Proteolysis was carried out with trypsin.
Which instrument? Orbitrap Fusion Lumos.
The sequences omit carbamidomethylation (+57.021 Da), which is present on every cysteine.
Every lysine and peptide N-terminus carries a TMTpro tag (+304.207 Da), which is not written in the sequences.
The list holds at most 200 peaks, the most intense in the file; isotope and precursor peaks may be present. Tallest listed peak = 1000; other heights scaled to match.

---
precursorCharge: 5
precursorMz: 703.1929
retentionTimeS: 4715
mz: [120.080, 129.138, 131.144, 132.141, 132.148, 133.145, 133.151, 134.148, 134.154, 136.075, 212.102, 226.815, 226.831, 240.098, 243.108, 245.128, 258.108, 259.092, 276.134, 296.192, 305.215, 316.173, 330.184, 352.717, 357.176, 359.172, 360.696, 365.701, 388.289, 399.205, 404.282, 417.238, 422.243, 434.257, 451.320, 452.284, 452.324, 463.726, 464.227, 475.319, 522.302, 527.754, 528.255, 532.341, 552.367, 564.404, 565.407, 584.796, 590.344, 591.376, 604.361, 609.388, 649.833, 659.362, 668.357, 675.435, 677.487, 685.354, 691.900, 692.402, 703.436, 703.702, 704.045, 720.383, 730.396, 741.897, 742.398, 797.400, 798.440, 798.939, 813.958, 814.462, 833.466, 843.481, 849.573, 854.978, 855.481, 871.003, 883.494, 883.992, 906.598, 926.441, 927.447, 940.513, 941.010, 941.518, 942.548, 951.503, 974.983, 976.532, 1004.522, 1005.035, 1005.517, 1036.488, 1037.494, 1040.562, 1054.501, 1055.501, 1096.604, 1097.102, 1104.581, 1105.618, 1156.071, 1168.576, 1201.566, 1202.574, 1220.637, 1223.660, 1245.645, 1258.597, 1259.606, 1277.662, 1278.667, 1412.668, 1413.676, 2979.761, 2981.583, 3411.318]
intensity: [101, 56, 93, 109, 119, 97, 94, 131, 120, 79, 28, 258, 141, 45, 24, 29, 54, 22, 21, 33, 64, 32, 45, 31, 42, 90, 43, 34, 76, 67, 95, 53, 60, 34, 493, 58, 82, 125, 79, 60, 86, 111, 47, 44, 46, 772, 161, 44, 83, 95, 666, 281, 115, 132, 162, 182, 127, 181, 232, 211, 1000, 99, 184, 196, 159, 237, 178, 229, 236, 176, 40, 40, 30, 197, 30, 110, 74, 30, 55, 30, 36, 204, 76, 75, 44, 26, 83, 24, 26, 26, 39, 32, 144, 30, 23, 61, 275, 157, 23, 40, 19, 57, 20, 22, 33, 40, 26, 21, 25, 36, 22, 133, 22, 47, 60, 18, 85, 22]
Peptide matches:
1. GLGVSGEAEGHALLLGNQALLNEQQVGTK, firm, 99%
Modified residues: only the fixed ones
Chemical formula: C140[13C]14H257N39[15N]4O49
Monoisotopic mass: 3510.9291 Da
Error: -0.3 ppm
Cleavages seen: 14 of 28
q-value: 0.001
Measured neutral mass: 3510.928 Da
Residues the ladder does not order: G1-L2, V4-E9, G10-H11, Q18-L20, L21-V26
Fragment matches:
129.138	tag reporter
131.144	tag reporter
132.141	tag reporter
132.148	tag reporter
133.145	tag reporter
133.151	tag reporter
134.148	tag reporter
134.154	tag reporter
240.098	int. GEA-H2O
258.108	int. GEA
296.192	y3-H2O 2+
305.215	tag ion
357.176	int. LNE
451.320	y1
452.324	y1 isotope
475.319	b2
532.341	b3
552.367	y2
591.376	y3-H2O
609.388	y3
649.833	b11 2+
685.354	b12 2+
741.897	b13 2+
742.398	b13 2+ isotope
798.440	b14 2+
798.939	b14 2+ isotope
854.978	b15 2+
855.481	b15 2+ isotope
883.494	b16 2+
883.992	b16 2+ isotope
940.513	b17 2+
941.010	b17 2+ isotope
941.518	b17 2+ 2nd isotope
1096.604	b20 2+
1097.102	b20 2+ isotope
1104.581	b9
Probably mixed in: ESQAIGDYVLAHAYLR (3+, m/z 704.05): y4 522.302, y5 659.362, b4 720.383, y6 730.396, b5 833.466, y7 843.481, y8 942.548, b7 1005.517, y9 1105.618, b8 1168.576, y10 1220.637, y11 1277.662